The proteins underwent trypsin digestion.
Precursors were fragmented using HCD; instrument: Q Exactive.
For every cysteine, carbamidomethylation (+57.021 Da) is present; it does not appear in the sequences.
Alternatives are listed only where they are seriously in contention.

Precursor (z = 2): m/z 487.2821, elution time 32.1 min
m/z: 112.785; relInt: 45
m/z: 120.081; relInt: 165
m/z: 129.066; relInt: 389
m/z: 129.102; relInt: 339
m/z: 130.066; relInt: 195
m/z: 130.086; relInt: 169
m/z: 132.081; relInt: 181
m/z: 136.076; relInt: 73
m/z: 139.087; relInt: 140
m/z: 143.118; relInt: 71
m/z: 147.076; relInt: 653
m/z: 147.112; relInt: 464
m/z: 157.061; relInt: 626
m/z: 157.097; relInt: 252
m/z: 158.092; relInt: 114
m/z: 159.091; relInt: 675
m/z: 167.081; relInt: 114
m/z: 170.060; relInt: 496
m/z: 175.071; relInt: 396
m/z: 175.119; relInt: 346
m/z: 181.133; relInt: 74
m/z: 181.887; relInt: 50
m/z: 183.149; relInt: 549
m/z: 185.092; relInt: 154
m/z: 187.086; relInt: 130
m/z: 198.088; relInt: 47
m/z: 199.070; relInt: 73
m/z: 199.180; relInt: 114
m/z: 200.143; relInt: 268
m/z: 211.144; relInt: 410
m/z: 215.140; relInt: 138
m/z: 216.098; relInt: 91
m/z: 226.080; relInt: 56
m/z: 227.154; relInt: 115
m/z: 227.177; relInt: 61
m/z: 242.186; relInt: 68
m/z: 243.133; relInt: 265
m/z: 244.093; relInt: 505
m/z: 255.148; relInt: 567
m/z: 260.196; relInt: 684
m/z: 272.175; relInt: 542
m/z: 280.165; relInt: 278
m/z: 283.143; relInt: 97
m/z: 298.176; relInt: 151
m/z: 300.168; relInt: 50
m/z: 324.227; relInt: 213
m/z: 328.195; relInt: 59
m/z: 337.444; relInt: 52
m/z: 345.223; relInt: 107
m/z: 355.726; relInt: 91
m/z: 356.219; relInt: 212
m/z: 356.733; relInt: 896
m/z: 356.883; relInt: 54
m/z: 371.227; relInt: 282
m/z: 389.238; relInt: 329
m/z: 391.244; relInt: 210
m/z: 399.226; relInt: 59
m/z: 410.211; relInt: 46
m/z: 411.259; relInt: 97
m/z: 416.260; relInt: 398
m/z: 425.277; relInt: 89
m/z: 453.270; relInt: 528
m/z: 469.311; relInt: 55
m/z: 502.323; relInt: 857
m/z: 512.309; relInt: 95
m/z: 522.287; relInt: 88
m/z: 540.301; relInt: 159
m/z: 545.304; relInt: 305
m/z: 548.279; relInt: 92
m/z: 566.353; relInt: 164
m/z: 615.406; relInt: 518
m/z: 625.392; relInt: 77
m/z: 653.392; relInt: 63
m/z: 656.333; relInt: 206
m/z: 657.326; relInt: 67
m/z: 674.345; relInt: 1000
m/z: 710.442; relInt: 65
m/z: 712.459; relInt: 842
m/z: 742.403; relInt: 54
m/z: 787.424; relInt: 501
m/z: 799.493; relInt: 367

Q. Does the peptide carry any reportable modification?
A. Modifications to report: none.

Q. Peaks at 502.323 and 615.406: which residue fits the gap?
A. Gap of 113.083 observed, consistent with residue mass 113.084 for leucine or isoleucine (L/I).

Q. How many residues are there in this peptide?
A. It has 9 residues.

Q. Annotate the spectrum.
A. 147.112 y1 +K | 260.196 y2 +L | 389.238 y3 +E | 502.323 y4 +I | 615.406 y5 +I | 712.459 y6 +P | 356.733 y6²⁺ | 799.493 y7 +S | 175.071 b2 +SS | 129.102 y1-H2O | 130.086 y1-NH3 | 242.186 y2-H2O | 371.227 y3-H2O | 391.244 y7-H2O²⁺ | 157.061 b2-H2O | 244.093 b3-H2O | 147.076 a2 | 280.165 internal SPI-H2O | 298.176 internal SPI | 324.227 internal PII | 356.219 internal IIE | 411.259 internal SPII | 453.270 internal PIIE | 566.353 internal PIIEL

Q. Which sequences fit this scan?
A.
#1 SSSPIIELK: 0.99